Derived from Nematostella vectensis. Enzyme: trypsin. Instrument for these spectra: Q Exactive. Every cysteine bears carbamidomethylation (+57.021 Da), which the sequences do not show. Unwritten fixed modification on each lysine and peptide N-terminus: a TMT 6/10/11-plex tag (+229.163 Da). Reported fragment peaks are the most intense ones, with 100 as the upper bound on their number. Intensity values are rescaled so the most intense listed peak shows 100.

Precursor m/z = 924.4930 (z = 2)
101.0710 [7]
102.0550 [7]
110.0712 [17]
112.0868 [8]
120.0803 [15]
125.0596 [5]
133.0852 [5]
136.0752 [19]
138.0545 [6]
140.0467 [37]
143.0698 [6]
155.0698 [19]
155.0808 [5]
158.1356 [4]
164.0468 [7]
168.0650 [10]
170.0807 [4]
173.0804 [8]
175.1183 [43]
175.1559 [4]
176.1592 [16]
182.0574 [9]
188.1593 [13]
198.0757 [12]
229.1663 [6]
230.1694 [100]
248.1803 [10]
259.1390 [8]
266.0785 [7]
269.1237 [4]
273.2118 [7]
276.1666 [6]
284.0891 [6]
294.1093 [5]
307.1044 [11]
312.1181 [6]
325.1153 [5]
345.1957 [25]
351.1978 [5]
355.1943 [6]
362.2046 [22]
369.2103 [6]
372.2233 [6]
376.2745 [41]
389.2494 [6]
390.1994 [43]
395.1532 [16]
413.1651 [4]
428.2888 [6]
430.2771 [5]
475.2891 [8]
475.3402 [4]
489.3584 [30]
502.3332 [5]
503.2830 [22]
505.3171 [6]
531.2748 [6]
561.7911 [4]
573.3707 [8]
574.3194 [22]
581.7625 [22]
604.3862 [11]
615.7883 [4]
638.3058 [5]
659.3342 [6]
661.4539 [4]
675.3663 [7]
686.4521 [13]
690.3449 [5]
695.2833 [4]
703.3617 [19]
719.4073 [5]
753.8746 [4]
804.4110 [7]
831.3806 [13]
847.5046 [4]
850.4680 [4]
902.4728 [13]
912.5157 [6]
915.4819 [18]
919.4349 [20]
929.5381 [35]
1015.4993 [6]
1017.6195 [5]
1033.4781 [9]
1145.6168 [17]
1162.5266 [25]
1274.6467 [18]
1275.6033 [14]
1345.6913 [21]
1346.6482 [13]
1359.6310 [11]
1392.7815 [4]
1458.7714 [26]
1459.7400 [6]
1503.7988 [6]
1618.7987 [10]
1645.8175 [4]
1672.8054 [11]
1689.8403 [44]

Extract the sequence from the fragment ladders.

The precursor ion at m/z 924.4930 carries charge 2+, so its neutral mass is 1846.971 Da.

The y ladder begins at 19.018 (water plus a proton) and is read from the C-terminus:
y1 175.1183: +156.1005 = R
y2 276.1666: +101.0483 = T
y3 389.2494: +113.0828 = L/I
y4 502.3332: +113.0838 = L/I
y5 573.3707: +71.0375 = A
y6 686.4521: +113.0814 = L/I
y8 929.5381: +243.0860 = perhaps D + Q, or E + N, or G + W (order unknown)
y10 1145.6168: +216.0787 = perhaps D + T, or E + S (order unknown)
y11 1274.6467: +129.0299 = E
y12 1345.6913: +71.0446 = A
y13 1458.7714: +113.0801 = L/I
Last y ion to whole peptide (MH+): 389.21 = C(+57.02) with the terminal +229.16

Take a proton (1.007) as the start and read the b series from the N-terminus:
b1 390.1994: +389.1921 = C(+57.02) with the terminal +229.16
b2 503.2830: +113.0836 = L/I
b3 574.3194: +71.0364 = A
b4 703.3617: +129.0423 = E
b5 804.4110: +101.0493 = T
b6 919.4349: +115.0239 = D
b7 1033.4781: +114.0432 = N
b8 1162.5266: +129.0485 = E
b9 1275.6033: +113.0767 = L/I
b10 1346.6482: +71.0449 = A

The peptide matched here is CLAETDNEIALLTR; its mass is calculated as 1846.966 Da. These steps cannot tell L from I.

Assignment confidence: 99%
Marked peaks:
imm E: 102.0550
imm R-NH3: 112.0868
y1: 175.1183
intact tag: 230.1694
y2-NH3: 259.1390
y2: 276.1666
a1: 362.2046
y3-NH3: 372.2233
y3: 389.2494
b1: 390.1994
a2: 475.2891
y4: 502.3332
b2: 503.2830
y5: 573.3707
b3: 574.3194
a4: 675.3663
y6: 686.4521
b4: 703.3617
b5: 804.4110
y8-NH3: 912.5157
precursor-H2O++: 915.4819
b6: 919.4349
y8: 929.5381
b7: 1033.4781
y10: 1145.6168
b8: 1162.5266
y11: 1274.6467
b9: 1275.6033
y12: 1345.6913
b10: 1346.6482
y13: 1458.7714